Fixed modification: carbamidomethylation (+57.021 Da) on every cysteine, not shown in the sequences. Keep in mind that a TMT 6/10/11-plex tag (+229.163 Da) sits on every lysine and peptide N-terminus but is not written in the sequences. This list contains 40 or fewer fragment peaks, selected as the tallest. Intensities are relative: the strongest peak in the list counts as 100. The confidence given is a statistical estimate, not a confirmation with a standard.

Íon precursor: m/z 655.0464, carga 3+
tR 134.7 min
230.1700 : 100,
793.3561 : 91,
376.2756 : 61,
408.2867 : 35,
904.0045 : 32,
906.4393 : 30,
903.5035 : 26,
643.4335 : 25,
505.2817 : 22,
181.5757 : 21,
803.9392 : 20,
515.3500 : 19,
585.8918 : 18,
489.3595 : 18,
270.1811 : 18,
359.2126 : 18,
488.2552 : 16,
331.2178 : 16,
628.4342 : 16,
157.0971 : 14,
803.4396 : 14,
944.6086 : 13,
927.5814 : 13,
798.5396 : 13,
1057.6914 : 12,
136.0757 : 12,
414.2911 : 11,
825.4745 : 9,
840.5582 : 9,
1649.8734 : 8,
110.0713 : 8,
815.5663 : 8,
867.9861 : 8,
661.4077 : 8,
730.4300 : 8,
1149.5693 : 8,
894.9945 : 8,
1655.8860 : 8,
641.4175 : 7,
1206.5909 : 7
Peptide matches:
1. EEW(+3.99)DIIEGLIRK [90%]
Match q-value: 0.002
Source protein: 2,4-dienoyl-CoA reductase [(3E)-enoyl-CoA-producing], mitochondrial (Decr1, Q9CQ62)
Location: 320-331
Species: Mus musculus
Measured neutral mass: 1962.117 Da
Residues whose order the peaks leave open: W3-D4, G8-R11
Peak labels: intact tag at 230.1700; b(4) at 793.3561; y(1) at 376.2756; y(5)++ at 408.2867; b(5) at 906.4393; y(2)-NH3 at 515.3500; y(8)++ at 585.8918; b(1) at 359.2126; b(2) at 488.2552; a(1) at 331.2178; y(3)-NH3 at 628.4342; y(6) at 944.6086; y(6)-NH3 at 927.5814; y(5)-NH3 at 798.5396; y(7) at 1057.6914; y(5) at 815.5663

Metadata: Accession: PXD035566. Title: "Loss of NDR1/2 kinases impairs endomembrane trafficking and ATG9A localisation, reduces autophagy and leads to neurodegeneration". Taxon: Mus musculus. Sample details: strain: C57BL/6J background; material: hippocampus; time: postnatal day 20; extract: total proteome (phospho-enrichment flow-through), high-pH reversed-phase fraction; tmt mix: 5 control and 5 Ndr1/2 double knockout hippocampi; fraction: high-pH fraction 4. Digestion was done with trypsin. Recorded with HCD fragmentation (instrument: Orbitrap Eclipse).